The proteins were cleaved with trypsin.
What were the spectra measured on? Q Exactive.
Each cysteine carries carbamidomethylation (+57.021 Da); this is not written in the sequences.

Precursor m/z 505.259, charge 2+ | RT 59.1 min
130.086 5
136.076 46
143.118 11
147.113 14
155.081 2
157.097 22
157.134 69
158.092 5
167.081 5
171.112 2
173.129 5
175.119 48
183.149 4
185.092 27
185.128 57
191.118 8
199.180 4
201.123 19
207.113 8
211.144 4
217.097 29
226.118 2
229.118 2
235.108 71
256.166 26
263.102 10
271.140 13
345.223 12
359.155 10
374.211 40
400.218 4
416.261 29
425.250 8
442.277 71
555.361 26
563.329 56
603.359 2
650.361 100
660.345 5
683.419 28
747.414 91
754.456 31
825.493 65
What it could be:
- FDPSFAAVR [0.99]
Molecular formula: C47H68N12O13; Theoretical neutral mass: 1008.5029 Da; Intensity explained: 48%; Bonds covered: 6 of 8; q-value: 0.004
Peak annotations: 175.119 [y1+], 345.223 [y3+], 416.261 [y4+], 563.329 [y5+], 650.361 [y6+], 747.414 [y7+], 374.211 [y7++], 263.102 [b2+], 158.092 [y1-NH3+], 235.108 [a2+], 143.118 [AV-CO internal], 157.097 [PS-CO internal], 167.081 [PS-H2O internal], 171.112 [AV internal], 185.092 [PS internal]